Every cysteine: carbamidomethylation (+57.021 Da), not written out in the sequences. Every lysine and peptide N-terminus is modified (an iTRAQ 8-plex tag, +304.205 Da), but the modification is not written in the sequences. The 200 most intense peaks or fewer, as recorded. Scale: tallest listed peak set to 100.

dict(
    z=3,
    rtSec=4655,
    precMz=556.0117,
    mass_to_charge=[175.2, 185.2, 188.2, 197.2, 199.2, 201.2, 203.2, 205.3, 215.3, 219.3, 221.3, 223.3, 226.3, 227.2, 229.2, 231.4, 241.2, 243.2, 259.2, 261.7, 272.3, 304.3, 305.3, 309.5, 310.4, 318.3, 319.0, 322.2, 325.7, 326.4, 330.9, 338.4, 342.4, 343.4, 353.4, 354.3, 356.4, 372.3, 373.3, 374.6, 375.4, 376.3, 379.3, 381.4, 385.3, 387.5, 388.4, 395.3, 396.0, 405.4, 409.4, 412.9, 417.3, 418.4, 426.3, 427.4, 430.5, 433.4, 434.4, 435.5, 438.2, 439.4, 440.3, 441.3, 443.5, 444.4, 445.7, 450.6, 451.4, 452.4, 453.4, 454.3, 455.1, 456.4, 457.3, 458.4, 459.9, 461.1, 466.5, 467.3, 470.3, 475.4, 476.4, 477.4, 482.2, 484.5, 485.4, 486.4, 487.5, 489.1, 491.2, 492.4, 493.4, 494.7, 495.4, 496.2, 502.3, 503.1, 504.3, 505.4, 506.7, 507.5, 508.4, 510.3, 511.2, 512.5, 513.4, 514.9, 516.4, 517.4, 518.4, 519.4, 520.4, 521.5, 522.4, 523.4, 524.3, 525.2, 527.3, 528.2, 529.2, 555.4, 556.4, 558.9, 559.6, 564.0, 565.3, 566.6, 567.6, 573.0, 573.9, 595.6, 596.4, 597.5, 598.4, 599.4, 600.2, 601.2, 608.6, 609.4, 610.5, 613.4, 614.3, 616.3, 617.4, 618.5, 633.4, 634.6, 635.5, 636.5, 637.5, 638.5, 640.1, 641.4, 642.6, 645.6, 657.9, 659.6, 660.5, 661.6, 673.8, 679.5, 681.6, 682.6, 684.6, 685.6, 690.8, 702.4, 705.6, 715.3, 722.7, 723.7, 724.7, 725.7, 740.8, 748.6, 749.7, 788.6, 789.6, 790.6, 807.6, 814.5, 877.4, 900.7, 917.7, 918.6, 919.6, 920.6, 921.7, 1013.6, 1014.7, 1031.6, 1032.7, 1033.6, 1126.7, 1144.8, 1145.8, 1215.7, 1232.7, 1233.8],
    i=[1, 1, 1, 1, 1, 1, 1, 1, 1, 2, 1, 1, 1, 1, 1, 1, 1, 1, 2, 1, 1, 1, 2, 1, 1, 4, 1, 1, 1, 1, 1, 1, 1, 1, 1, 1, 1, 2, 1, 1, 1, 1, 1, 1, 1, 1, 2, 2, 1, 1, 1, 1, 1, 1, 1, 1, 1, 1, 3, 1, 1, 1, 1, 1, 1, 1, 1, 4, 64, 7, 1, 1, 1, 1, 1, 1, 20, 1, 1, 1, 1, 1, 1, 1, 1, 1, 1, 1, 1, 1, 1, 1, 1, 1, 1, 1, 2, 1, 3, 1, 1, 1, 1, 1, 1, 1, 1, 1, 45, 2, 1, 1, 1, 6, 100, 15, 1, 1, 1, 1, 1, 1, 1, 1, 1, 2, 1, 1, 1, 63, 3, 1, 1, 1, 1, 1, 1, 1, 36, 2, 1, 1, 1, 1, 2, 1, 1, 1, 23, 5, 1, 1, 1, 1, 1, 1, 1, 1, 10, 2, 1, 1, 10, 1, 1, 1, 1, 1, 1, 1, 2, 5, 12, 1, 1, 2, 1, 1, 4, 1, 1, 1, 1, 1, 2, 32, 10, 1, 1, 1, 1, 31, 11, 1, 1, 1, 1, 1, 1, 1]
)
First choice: ELIEELIAK
Confidence: high, 99%
Calculated monoisotopic mass: 1665.0174 Da
Intensity explained: 78%
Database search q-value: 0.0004
Assigned peaks:
- y3++, 318.3
- y1, 451.4
- y1 M+1, 452.4
- b5++, 459.9
- b6++, 516.4
- y2, 522.4
- y2 M+1, 523.4
- b7-H2O++, 564.0
- b7++, 573.0
- b8++, 608.6
- y3, 635.5
- y3 M+1, 636.5
- b3, 660.5
- b3 M+1, 661.6
- y4, 748.6
- y4 M+1, 749.7
- b4, 789.6
- b4 M+1, 790.6
- b5, 918.6
- b5 M+1, 919.6
- b6, 1031.6
- b6 M+1, 1032.7

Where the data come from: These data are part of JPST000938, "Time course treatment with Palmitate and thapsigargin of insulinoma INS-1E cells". Biological source: Rattus rattus. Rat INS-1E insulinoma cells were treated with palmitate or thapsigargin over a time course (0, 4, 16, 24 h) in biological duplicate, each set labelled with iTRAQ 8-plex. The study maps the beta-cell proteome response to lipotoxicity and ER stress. Conditions of this sample: material: INS-1E insulinoma cells; strain: INS-1E. Peptides were generated by digestion with trypsin. The measurements used LTQ Orbitrap Velos as the mass spectrometer and CID for fragmentation. The fragment scans are low resolution (about ±0.5 m/z).